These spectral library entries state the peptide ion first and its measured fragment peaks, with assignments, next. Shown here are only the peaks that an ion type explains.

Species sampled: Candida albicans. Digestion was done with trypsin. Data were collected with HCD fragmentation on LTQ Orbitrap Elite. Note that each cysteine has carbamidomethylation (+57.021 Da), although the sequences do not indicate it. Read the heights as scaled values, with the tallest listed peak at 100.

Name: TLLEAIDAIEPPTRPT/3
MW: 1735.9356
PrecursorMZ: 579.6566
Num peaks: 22
102.056 36 y1-18
187.145 44 a2
197.129 7 b2-18
215.140 35 b2
286.167 12 y5^2
300.156 9 internal-AID
314.173 16 internal-LEA
328.225 6 b3
334.692 43 y6^2
356.221 14 internal-LLE
452.264 7 internal-PPTR
457.268 6 b4
474.271 6 y4
510.296 6 b5-18
528.307 11 b5
571.324 53 y5
651.353 8 y6-17
668.376 100 y6
696.363 6 y13-18^2
756.420 8 b7
797.419 11 y7
827.455 6 b8
Confidence in the match: 0.99

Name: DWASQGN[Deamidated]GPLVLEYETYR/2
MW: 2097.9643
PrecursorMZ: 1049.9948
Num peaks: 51
101.072 13 imm. Q
136.076 8 imm. Y
141.067 4 internal-AS-18
158.093 3 y1-17
159.077 7 internal-AS
159.093 11 imm. W
175.120 25 y1
183.151 5 internal-PL-28
186.089 4 internal-QG
211.145 7 internal-PL
216.099 16 internal-SQ
269.126 6 internal-ASQ-18
273.119 5 internal-SQG
274.120 63 a2
284.105 16 b2-18
287.136 4 internal-ASQ
301.115 5 internal-QGN[Deamidated]
302.115 100 b2
310.214 4 internal-PLV
321.156 4 y2-17
338.184 12 y2
344.160 4 internal-ASQG
345.158 3 a3
373.153 46 b3
388.149 6 internal-SQGN[Deamidated]
422.204 5 y3-17
439.233 28 y3
442.173 11 b4-18
460.186 13 b4
551.249 7 y4-17
568.276 19 y4
570.233 3 b5-18
641.841 3 y10^2
645.266 5 b6
731.340 41 y5
860.382 40 y6
973.467 97 y7
1072.535 31 y8
1185.612 5 y9
1282.676 36 y10
1339.698 61 y11
1437.692 3 y12-17
1454.725 26 y12
1493.732 5 y13-18
1494.738 6 y13-18+i
1511.747 58 y13
1622.780 7 y14-17
1639.809 8 y14
1640.810 10 y14+i
1726.839 11 y15
1727.839 13 y15+i
Confidence in the match: 0.99